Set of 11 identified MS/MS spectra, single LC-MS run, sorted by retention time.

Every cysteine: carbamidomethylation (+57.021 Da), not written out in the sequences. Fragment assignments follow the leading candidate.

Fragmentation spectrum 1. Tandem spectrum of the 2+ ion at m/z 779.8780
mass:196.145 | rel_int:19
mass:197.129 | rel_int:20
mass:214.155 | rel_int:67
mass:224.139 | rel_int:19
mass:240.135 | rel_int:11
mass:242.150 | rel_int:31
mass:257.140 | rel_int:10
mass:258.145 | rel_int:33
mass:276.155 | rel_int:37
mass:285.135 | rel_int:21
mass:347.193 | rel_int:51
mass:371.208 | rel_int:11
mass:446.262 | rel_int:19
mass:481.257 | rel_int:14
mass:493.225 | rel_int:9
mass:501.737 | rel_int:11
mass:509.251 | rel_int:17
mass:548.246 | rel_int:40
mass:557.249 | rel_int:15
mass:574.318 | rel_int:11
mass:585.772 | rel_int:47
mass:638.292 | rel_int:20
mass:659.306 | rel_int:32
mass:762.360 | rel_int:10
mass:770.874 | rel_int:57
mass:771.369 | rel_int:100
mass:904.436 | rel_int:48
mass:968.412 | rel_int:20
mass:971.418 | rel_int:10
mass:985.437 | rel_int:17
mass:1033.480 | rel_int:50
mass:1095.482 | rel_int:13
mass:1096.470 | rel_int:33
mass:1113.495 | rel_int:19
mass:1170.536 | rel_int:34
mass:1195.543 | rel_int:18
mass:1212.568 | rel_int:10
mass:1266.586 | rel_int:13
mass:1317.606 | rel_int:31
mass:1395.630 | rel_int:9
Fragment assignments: 276.16 = y2 +EK, 347.19 = y3 +A, 446.26 = y4 +V, 574.32 = y5 +Q, 904.44 = y8 +SNE, 1033.48 = y9 +E, 1170.54 = y10 +H, 585.77 = y10^2, 1317.61 = y11 +F, 659.31 = y11^2, 242.15 = b2 +QI, 985.44 = b8, 493.23 = b8^2, 1113.50 = b9 +Q, 557.25 = b9^2, 1212.57 = b10 +V, 258.15 = y2-18, 224.14 = b2-18, 371.21 = b3-18, 509.25 = b4-17, 638.29 = b5-17, 968.41 = b8-17, 1095.48 = b9-18, 1096.47 = b9-17, 548.25 = b9-18^2, 1195.54 = b10-17, 214.16 = a2, 770.87 = precursor-18^2, 771.37 = precursor-17^2, 257.14 = internal FH-28, 285.14 = internal FH
Suggested sequence: QIFHESNEQVAEK (99%)
Theoretical neutral mass: 1557.7423 Da
Precursor error: -0.6 ppm
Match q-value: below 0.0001
Taxon: Entamoeba histolytica
Order taken from the database: Q1-I2, S6-E8, E12-K13

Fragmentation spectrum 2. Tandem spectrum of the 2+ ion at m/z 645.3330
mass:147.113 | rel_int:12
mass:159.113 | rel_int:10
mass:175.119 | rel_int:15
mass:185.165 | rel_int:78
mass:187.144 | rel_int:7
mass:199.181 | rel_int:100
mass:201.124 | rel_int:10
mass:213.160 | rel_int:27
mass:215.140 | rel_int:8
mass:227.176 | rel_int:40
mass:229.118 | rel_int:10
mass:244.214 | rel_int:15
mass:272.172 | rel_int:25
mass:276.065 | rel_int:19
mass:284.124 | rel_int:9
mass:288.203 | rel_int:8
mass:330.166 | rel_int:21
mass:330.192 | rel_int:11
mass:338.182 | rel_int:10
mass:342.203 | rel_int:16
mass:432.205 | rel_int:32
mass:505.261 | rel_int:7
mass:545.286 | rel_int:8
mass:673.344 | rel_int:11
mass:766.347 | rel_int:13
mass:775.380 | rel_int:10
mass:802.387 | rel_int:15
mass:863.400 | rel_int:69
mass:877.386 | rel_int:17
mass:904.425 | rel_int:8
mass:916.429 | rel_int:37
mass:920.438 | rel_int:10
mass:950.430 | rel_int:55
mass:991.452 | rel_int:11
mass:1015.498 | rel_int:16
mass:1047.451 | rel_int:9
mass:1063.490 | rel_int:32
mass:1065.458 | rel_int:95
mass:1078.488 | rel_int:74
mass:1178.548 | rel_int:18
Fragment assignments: 147.11 = y1 +K, 505.26 = y4 +TEQ, 877.39 = y7 +DEQ, 1063.49 = y9 +SV, 227.18 = b2 +LL, 1015.50 = b9, 199.18 = a2
Suggested sequence: LLSVDEQTEQK (99%)
Theoretical neutral mass: 1288.6511 Da
Precursor error: +0.3 ppm
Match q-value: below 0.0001
Taxon: Entamoeba histolytica
Order taken from the database: S3-V4, D5-Q7, T8-E9
Looks chimeric with: DCVNEQCIPR, 2+, precursor 645.78. Ions: 175.12 = y1, 272.17 = y2, 276.07 = b2, 545.29 = y4, 673.34 = y5, 802.39 = y6, 916.43 = y7

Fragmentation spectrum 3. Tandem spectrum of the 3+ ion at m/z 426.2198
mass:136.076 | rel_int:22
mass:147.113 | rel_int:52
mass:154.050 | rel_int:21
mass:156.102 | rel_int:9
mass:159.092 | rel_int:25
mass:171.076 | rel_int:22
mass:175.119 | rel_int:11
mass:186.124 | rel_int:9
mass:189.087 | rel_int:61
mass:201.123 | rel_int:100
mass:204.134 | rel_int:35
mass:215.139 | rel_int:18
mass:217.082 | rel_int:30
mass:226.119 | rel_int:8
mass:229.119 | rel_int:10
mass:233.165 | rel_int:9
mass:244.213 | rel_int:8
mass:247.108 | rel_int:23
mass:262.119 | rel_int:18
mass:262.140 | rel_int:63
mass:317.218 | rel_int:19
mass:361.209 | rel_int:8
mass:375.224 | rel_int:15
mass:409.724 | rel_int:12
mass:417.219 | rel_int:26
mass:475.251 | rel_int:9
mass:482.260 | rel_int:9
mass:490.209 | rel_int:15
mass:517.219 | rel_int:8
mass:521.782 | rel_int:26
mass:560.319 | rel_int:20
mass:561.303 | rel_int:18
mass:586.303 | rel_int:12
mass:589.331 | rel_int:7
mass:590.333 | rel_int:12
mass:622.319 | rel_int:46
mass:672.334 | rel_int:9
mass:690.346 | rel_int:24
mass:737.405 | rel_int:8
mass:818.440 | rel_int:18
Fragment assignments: 147.11 = y1 +K, 262.14 = y2 +D, 375.22 = y3 +I, 561.30 = y4 +W, 690.35 = y5 +E, 818.44 = y6 +K, 409.72 = y6^2, 217.08 = b2 +SE, 672.33 = y5-18, 521.78 = y8-18^2, 586.30 = y9-18^2, 189.09 = a2, 201.12 = internal ID-28, 229.12 = internal ID, 159.09 = Imm-W
Suggested sequence: SEELKEWIDK (99%)
Theoretical neutral mass: 1275.6347 Da
Precursor error: +2.3 ppm
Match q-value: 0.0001
Taxon: Entamoeba histolytica
Order taken from the database: S1-E2, E3-L4

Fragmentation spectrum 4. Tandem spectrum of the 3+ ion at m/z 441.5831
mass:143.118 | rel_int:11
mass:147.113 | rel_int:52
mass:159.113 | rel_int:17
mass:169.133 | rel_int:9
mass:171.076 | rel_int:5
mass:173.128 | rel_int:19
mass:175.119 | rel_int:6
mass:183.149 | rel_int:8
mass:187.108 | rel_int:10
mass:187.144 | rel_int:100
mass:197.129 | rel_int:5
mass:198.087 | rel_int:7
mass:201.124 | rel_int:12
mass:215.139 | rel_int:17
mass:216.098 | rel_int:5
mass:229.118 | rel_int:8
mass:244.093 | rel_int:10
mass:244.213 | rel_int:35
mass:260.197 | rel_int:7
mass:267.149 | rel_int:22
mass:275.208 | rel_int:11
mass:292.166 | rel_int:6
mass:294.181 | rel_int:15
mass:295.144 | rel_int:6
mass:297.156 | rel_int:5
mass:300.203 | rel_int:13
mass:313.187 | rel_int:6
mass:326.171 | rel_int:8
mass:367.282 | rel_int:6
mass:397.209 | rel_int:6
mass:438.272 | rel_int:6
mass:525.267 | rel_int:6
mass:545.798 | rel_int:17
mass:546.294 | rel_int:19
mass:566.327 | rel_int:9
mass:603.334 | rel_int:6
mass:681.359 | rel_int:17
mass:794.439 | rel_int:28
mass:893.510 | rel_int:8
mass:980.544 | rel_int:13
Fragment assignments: 147.11 = y1 +K, 275.21 = y2 +K, 438.27 = y3 +Y, 566.33 = y4 +Q, 681.36 = y5 +D, 794.44 = y6 +L, 893.51 = y7 +V, 980.54 = y8 +S, 215.14 = b2 +TL, 545.80 = y9-18^2, 546.29 = y9-17^2, 197.13 = b2-18, 326.17 = b3-17, 187.14 = a2, 159.11 = internal SV-28, 187.11 = internal SV, 198.09 = internal QS-18, 201.12 = internal LD-28, 216.10 = internal QS, 229.12 = internal LD, 244.09 = internal DQ, 292.17 = internal YK
Suggested sequence: TLQSVLDQYKK (99%)
Theoretical neutral mass: 1321.7242 Da
Precursor error: +2.5 ppm
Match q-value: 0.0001
Taxon: Entamoeba histolytica
Order taken from the database: T1-L2

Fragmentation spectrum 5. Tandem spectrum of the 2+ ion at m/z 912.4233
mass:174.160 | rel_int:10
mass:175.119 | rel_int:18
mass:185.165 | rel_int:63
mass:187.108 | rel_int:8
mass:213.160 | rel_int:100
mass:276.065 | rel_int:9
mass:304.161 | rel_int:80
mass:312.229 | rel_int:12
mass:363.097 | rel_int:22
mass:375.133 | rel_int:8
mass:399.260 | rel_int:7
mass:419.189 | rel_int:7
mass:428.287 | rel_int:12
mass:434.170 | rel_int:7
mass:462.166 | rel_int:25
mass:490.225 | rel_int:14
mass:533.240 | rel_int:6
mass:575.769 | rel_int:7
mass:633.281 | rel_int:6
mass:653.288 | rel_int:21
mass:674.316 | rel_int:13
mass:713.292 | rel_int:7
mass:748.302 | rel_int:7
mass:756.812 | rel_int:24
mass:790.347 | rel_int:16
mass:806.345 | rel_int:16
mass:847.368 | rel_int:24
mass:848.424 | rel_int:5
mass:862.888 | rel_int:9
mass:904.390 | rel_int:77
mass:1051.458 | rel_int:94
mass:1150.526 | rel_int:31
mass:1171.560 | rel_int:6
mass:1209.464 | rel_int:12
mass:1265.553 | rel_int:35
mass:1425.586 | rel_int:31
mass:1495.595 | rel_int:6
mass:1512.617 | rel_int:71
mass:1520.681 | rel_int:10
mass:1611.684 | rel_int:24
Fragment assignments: 175.12 = y1 +R, 304.16 = y2 +E, 419.19 = y3 +D, 490.23 = y4 +A, 653.29 = y5 +Y, 790.35 = y6 +H, 847.37 = y7 +G, 904.39 = y8 +G, 1051.46 = y9 +F, 1150.53 = y10 +V, 575.77 = y10^2, 1265.55 = y11 +D, 633.28 = y11^2, 1425.59 = y12 +C, 713.29 = y12^2, 1512.62 = y13 +S, 756.81 = y13^2, 1611.68 = y14 +V, 806.35 = y14^2, 862.89 = y15^2 +L, 213.16 = b2 +VL, 312.23 = b3 +V, 399.26 = b4 +S, 674.32 = b6 +CD, 1171.56 = b11, 1520.68 = b14 +YAD, 1495.60 = y13-17, 748.30 = y13-17^2, 185.17 = a2, 187.11 = internal VS, 276.07 = internal CD, 363.10 = internal SCD, 375.13 = internal CDV, 462.17 = internal VSCD
Suggested sequence: VLVSCDVFGGHYADER (99%)
Theoretical neutral mass: 1822.8308 Da
Precursor error: +0.7 ppm
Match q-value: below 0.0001
Taxon: Entamoeba histolytica
Order taken from the database: none

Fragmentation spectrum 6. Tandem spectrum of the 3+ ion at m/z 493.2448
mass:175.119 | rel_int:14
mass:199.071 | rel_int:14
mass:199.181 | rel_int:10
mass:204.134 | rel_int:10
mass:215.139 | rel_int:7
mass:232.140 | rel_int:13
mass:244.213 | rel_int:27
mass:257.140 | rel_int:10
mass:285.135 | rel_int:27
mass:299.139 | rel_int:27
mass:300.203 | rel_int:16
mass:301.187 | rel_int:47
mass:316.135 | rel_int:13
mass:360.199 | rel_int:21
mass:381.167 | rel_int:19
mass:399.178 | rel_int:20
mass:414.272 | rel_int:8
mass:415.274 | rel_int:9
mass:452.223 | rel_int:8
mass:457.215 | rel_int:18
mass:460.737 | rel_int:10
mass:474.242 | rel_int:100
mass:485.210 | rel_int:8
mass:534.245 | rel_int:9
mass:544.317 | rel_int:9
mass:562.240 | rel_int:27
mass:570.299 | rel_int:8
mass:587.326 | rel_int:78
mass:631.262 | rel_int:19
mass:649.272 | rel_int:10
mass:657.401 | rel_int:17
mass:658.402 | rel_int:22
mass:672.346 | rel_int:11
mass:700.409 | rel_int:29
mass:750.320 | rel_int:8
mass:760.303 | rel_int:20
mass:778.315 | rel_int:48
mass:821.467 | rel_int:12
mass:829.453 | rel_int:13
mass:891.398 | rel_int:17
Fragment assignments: 175.12 = y1 +R, 232.14 = y2 +G, 360.20 = y3 +Q, 474.24 = y4 +N, 587.33 = y5 +L, 700.41 = y6 +L, 829.45 = y7 +E, 285.14 = b2 +HF, 399.18 = b3 +N, 562.24 = b4 +Y, 649.27 = b5 +S, 778.32 = b6 +E, 891.40 = b7 +L, 457.22 = y4-17, 570.30 = y5-17, 381.17 = b3-18, 631.26 = b5-18, 316.14 = b5-18^2, 760.30 = b6-18, 257.14 = a2, 534.25 = a4, 750.32 = a6
Suggested sequence: HFNYSELLNQGR (99%)
Theoretical neutral mass: 1476.7110 Da
Precursor error: +1.1 ppm
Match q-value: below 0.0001
Taxon: Entamoeba histolytica
Order taken from the database: H1-F2

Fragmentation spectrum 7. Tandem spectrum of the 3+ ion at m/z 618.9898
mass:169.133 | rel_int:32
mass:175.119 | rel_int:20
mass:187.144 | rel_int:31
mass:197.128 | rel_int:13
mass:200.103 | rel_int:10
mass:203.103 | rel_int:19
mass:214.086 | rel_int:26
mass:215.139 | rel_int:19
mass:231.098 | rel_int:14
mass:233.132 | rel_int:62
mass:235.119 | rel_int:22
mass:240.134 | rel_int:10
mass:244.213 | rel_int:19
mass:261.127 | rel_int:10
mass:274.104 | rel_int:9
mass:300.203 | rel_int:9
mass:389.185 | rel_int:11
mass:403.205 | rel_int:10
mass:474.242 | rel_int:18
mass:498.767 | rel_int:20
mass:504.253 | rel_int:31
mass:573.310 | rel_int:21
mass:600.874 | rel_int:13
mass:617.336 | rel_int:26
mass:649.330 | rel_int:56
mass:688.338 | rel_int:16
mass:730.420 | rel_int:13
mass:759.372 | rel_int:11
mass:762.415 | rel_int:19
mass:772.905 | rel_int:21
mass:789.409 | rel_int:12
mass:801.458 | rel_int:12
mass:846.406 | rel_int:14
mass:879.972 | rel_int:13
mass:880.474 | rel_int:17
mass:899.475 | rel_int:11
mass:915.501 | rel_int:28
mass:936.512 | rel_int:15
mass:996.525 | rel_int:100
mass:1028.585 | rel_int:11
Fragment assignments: 175.12 = y1 +R, 649.33 = y5, 762.42 = y6 +L, 899.48 = y7 +H, 996.53 = y8 +P, 498.77 = y8^2, 261.13 = b2 +M(+15.99)I, 389.19 = b3 +Q, 789.41 = y14-17^2, 197.13 = b2-64, 233.13 = a2
Suggested sequence: M(+15.99)IQAAQSIPHLPTFER (90%)
Theoretical neutral mass: 1853.9458 Da
Precursor error: +1.0 ppm
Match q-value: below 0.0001
Taxon: Entamoeba histolytica
Order taken from the database: M1-I2, A4-I8, P12-E15

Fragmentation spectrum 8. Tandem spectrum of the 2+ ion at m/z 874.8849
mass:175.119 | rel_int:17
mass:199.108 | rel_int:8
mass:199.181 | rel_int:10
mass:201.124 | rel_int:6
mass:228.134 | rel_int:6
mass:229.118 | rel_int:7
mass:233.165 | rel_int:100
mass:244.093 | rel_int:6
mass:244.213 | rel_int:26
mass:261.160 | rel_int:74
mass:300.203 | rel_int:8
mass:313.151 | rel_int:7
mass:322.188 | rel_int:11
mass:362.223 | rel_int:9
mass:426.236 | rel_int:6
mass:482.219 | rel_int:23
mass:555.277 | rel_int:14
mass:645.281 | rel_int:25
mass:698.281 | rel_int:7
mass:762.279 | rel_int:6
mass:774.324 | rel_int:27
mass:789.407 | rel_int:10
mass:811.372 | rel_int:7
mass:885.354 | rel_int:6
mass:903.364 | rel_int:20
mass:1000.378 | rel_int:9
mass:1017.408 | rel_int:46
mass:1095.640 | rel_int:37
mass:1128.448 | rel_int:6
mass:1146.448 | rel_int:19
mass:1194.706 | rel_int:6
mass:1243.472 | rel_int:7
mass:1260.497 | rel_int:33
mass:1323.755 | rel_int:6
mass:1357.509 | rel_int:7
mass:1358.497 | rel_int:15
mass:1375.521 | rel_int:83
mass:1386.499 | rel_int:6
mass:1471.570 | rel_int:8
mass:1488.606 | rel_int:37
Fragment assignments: 175.12 = y1 +R, 322.19 = y2 +F, 482.22 = y3 +C, 645.28 = y4 +Y, 774.32 = y5 +E, 903.36 = y6 +E, 1017.41 = y7 +N, 1146.45 = y8 +E, 1260.50 = y9 +N, 1375.52 = y10 +D, 1488.61 = y11 +I, 261.16 = b2 +FL, 885.35 = y6-18, 1000.38 = y7-17, 1128.45 = y8-18, 1243.47 = y9-17, 1357.51 = y10-18, 1358.50 = y10-17, 1471.57 = y11-17, 233.17 = a2, 201.12 = internal ID-28, 229.12 = internal ID, 244.09 = internal NE
Suggested sequence: FLIDNENEEYCFR (99%)
Theoretical neutral mass: 1747.7512 Da
Precursor error: +2.3 ppm
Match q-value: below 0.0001
Order taken from the database: F1-L2

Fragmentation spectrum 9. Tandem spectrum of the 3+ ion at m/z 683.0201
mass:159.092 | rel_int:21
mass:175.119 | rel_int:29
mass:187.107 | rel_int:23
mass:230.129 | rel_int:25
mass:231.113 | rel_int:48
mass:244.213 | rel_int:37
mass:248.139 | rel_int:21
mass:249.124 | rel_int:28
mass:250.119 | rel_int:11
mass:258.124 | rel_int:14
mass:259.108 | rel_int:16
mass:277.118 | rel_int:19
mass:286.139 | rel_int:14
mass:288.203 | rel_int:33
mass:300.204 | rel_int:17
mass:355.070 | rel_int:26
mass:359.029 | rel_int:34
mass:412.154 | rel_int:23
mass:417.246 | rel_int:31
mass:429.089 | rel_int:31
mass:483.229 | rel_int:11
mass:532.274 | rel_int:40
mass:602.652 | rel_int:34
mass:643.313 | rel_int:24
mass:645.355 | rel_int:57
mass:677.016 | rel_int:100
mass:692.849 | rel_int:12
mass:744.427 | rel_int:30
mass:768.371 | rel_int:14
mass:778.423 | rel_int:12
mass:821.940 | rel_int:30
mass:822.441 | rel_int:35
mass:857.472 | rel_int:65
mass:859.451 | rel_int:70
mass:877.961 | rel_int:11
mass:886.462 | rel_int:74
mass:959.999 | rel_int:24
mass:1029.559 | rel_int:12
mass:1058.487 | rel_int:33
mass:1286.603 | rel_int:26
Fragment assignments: 175.12 = y1 +R, 288.20 = y2 +L, 417.25 = y3 +E, 532.27 = y4 +D, 645.36 = y5 +I, 744.43 = y6 +V, 859.45 = y7 +D, 1029.56 = y9 +GI, 778.42 = y13^2, 821.94 = y14^2 +S, 886.46 = y15^2 +E, 960.00 = y16^2 +F, 258.12 = b2-18, 259.11 = b2-17, 1058.49 = b9-17, 1286.60 = b11-17, 643.31 = b11-18^2, 692.85 = b12-18^2, 248.14 = a2, 677.02 = precursor-18^3, 249.12 = internal FE-28, 277.12 = internal FE, 286.14 = internal GID, 822.44 = y14^2 M+1
Suggested sequence: QFESLREQGIDVIDELR (99%)
Theoretical neutral mass: 2046.0382 Da
Precursor error: +0.1 ppm
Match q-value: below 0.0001
Taxon: Entamoeba histolytica
Order taken from the database: L5-Q8, G9-I10

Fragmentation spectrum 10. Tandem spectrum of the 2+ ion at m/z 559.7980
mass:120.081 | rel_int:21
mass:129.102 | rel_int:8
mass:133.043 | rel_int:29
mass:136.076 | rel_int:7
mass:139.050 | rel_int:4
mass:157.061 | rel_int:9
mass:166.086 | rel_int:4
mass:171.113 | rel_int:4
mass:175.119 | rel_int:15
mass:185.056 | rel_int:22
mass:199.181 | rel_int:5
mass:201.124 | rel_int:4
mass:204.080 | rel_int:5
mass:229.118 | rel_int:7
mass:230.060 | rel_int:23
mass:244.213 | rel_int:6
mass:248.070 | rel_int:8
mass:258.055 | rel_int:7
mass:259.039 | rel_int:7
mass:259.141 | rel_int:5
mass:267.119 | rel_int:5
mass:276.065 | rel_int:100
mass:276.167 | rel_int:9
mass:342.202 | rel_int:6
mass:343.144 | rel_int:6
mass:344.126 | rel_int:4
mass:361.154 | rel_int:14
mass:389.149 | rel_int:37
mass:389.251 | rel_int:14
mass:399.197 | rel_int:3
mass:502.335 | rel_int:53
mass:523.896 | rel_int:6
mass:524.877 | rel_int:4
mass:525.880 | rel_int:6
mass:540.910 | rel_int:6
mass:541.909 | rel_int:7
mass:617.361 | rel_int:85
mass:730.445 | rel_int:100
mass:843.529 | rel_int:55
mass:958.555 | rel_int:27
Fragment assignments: 175.12 = y1 +R, 276.17 = y2 +T, 389.25 = y3 +L, 502.34 = y4 +L, 617.36 = y5 +D, 730.45 = y6 +I, 843.53 = y7 +I, 958.56 = y8 +D, 276.07 = b2 +CD, 389.15 = b3 +I, 259.14 = y2-17, 258.06 = b2-18, 133.04 = a1, 248.07 = a2, 361.15 = a3, 201.12 = internal DI-28, 229.12 = internal DI, 342.20 = internal DII
Suggested sequence: CDIIDLLTR (99%)
Theoretical neutral mass: 1117.5801 Da
Precursor error: +1.2 ppm
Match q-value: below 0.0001
Taxon: Entamoeba histolytica
Order taken from the database: none

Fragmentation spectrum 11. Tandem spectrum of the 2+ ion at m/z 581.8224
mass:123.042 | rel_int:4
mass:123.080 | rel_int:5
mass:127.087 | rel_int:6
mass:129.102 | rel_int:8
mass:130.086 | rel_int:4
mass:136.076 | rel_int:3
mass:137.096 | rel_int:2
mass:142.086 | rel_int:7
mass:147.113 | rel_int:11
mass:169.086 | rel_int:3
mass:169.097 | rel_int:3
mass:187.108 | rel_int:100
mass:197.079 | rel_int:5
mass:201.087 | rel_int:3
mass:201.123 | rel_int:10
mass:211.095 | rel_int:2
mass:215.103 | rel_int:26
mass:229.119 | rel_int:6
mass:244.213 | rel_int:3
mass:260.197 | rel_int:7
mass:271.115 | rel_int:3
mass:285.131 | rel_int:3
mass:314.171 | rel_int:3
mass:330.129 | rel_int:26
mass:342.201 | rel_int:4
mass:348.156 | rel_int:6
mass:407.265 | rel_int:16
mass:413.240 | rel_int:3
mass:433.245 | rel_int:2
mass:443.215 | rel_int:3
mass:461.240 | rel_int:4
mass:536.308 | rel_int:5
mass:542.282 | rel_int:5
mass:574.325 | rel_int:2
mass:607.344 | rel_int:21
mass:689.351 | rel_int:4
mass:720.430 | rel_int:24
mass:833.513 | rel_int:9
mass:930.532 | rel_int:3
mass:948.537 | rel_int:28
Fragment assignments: 147.11 = y1 +K, 260.20 = y2 +L, 407.27 = y3 +F, 536.31 = y4 +E, 607.34 = y5 +A, 720.43 = y6 +L, 833.51 = y7 +L, 948.54 = y8 +D, 215.10 = b2 +DV, 330.13 = b3 +D, 443.22 = b4 +L, 129.10 = y1-18, 130.09 = y1-17, 930.53 = y8-18, 187.11 = a2, 201.09 = internal AE, 201.12 = internal DL-28, 229.12 = internal DL, 314.17 = internal LAE, 342.20 = internal DLL, 348.16 = internal AEF, 413.24 = internal DLLA, 461.24 = internal LAEF
Suggested sequence: DVDLLAEFLK (99%)
Theoretical neutral mass: 1161.6281 Da
Precursor error: +1.8 ppm
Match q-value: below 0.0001
Taxon: Entamoeba histolytica
Order taken from the database: D1-V2

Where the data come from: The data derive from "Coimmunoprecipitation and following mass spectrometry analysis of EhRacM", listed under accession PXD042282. This one is from Entamoeba histolytica HM-1:IMSS. Sample details: strain: HM-1:IMSS; material: trophozoites; genotype: HA-EhRacM overexpression; treatment: DSP crosslinking; medium: BIS medium; extract: anti-HA co-immunoprecipitation eluate. Proteins were digested with trypsin. The peptides were measured on Orbitrap Fusion Lumos.